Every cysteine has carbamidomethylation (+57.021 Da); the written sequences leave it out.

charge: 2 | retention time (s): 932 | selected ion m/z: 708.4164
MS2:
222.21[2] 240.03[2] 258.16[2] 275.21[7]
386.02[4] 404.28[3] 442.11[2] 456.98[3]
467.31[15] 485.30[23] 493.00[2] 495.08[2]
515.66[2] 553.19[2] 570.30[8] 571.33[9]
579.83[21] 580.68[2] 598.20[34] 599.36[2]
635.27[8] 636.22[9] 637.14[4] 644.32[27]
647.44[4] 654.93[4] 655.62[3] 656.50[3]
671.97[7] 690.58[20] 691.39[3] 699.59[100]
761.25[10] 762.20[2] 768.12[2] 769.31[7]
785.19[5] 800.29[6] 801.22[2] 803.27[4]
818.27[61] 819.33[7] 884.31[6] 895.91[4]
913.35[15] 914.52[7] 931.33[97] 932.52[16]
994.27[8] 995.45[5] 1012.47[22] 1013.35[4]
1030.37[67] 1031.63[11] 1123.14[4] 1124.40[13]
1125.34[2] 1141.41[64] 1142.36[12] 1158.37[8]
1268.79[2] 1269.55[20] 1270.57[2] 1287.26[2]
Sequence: SGIKVLGNGSVEKK
Est. probability: 0.99
Alternative assignments: none
Chemical formula: C61H110N18O20; Monoisotopic mass: 1414.8144 Da; Share of listed intensity explained: 76%; Backbone bonds with an ion: 11 of 13; Protein: Large ribosomal subunit protein uL15 (rplO, A0A2T5IP64); Taxon: Trichococcus patagoniensis; Measured neutral mass: 1414.818 Da; Order not shown by the fragments: S1-G2, G9-S10
Identified fragments:
y(7)+	761.25
y(8)+	818.27
y(9)+	931.33
y(10)+	1030.37
y(10)++	515.66
y(11)++	579.83
y(12)++	636.22
b(5)+	485.30
b(6)+	598.20
b(8)+	769.31
b(10)+	913.35
b(11)+	1012.47
b(12)+	1141.41
b(13)+	1269.55
b(13)++	635.27
y(8)-H2O+	800.29
b(3)-H2O+	240.03
b(12)-NH3+	1124.40
a(6)+	570.30
parent-H2O++	699.59
b(6)+ 13C	599.36
y(7)+ 13C	762.20
y(8)+ 13C	819.33
b(10)+ 13C	914.52
y(9)+ 13C	932.52
b(12)-NH3+ 13C	1125.34
b(12)+ 13C	1142.36
b(13)+ 13C	1270.57

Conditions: The sample originates from Trichococcus patagoniensis. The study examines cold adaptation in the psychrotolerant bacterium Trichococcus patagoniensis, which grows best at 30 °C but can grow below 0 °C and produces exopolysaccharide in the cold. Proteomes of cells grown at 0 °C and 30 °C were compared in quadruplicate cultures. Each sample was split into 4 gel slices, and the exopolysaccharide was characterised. Cells lysed by French press; 40 µg protein run briefly on SDS gel, Coomassie stained, reduced and carbamidomethylated, cut into 4 slices, in-gel trypsin digestion; nanoLC–LTQ-Orbitrap XL MS/MS. Recorded for this sample: strain: DSM 18806T; material: cells; treatment: growth at 30 °C; extract: French press lysate, in-gel tryptic digest; fraction: gel slice d. The digestion used trypsin. The fragmentation method was CID. MS2 resolution: low (0.5 m/z tolerance).